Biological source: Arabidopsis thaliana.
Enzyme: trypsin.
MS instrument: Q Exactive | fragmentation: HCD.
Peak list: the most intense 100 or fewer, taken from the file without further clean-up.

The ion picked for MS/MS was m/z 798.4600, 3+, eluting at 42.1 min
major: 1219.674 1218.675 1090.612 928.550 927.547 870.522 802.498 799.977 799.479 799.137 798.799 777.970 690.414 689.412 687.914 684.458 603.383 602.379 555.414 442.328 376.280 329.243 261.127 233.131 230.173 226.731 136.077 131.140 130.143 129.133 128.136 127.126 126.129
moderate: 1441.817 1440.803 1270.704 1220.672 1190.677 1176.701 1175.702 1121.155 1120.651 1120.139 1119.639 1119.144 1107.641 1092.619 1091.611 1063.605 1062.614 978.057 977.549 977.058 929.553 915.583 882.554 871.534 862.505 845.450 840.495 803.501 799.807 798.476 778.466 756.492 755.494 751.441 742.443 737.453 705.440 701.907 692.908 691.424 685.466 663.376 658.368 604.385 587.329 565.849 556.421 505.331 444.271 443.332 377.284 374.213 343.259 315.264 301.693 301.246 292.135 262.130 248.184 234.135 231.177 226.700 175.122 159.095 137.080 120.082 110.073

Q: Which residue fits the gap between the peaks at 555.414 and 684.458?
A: The separation is 129.044, consistent with glutamate (E) at residue mass 129.043.

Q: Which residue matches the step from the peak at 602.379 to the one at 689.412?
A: The gap is 87.033, which matches serine (S), residue mass 87.032.

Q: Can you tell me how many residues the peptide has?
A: Length: 17 residues.

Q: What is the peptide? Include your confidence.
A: [TMT6plex]-IVLEADGYQPYLISPEK[TMT6plex] (confidence 99%)

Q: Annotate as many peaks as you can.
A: 136.077 [Imm-Y], 602.379 [y3], 689.412 [y4], 230.173 [intact tag], 127.126 [tag reporter], 129.133 [tag reporter], 126.129 [tag reporter], 130.143 [tag reporter], 128.136 [tag reporter], 131.140 [tag reporter], 927.547 [b7], 233.131 [int. PY-CO], 261.127 [int. PY], 376.280 [y1], 928.550 [b7 M+1], 684.458 [b4], 1218.675 [b9], 442.328 [b2], 802.498 [y5], 690.414 [y4 M+1], 870.522 [b6], 1090.612 [b8], 603.383 [y3 M+1], 1219.674 [b9 M+1], 555.414 [b3], 374.213 [int. PYL], 343.259 [b1], 1091.611 [b8 M+1], 685.466 [b4 M+1], 755.494 [b5], 871.534 [b6 M+1], 803.501 [y5 M+1], 1062.614 [a8], 1175.702 [y8], 915.583 [y6], 1063.605 [a8 M+1], 929.553 [b7 M+2], 1220.672 [b9 M+2], 301.693 [y3++], 137.080 [Imm-Y M+1], 234.135 [int. PY-CO M+1], 1176.701 [y8 M+1], 756.492 [b5 M+1], 262.130 [int. PY M+1], 315.264 [a1], 443.332 [b2 M+1], 377.284 [y1 M+1], 556.421 [b3 M+1], 691.424 [y4 M+2], 231.177 [intact tag M+1], 1092.619 [b8 M+2], 604.385 [y3 M+2], 292.135 [int. YQ], 1190.677 [a9]

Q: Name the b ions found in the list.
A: b1, b2, b3, b4, b5, b6, b7, b8 and b9.